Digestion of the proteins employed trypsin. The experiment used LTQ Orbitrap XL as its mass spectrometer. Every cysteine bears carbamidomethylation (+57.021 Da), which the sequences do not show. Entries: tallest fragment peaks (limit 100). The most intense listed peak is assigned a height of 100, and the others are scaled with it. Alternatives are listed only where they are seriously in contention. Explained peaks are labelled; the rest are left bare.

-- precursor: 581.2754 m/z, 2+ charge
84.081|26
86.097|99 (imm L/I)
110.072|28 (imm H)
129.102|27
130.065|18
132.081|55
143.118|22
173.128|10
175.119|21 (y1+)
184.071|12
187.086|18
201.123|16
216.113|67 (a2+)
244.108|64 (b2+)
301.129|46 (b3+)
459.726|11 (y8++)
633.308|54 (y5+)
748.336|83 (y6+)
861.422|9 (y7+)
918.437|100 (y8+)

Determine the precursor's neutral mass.
1160.536 Da; that is (m/z − 1.00728) times 2.

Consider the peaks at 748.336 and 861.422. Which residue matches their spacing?
The observed gap, 113.086, agrees with the residue mass of leucine or isoleucine (L/I), 113.084.

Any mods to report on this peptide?
No modification to report.

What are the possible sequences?
GWGIDGTHYR
Posterior probability: 99%

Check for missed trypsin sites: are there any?
Missed cleavages: none.